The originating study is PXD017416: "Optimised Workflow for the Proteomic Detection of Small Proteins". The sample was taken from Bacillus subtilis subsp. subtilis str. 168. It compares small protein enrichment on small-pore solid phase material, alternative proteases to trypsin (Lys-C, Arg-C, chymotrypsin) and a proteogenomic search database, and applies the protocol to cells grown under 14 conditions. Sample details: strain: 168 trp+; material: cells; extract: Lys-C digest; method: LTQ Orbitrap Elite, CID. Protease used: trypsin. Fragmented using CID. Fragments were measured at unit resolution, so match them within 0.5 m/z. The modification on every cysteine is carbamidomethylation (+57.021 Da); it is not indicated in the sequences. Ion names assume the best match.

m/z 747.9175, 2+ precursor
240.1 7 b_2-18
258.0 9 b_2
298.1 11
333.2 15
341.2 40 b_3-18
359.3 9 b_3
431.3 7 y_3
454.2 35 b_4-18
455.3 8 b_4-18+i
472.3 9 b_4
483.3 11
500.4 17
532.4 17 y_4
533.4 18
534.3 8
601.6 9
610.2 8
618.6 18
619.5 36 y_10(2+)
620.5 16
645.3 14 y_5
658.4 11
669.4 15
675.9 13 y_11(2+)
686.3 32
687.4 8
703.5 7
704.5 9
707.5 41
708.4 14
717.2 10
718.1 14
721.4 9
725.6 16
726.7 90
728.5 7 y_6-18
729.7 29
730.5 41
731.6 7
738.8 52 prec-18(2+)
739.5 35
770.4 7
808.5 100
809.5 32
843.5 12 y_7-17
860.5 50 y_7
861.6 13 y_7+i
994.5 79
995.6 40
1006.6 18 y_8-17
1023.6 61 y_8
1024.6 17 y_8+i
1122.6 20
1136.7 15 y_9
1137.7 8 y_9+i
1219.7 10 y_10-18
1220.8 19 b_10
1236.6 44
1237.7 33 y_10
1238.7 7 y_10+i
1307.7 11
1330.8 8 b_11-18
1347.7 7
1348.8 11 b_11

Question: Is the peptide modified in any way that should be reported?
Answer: Yes. To be listed: carbamylation on the N-terminus.

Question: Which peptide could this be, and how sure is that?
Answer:
1) (+43.01)-TITLYNTLTRQK: 85%

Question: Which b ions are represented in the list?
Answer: b2, b3, b4, b10 and b11.

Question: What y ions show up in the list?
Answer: y3, y4, y5, y7, y8, y9, y10 and y11.

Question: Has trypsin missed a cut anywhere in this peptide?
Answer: 1 missed: after R10.

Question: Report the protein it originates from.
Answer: Cysteine--tRNA ligase (cysS, Q06752), residues 2 to 13.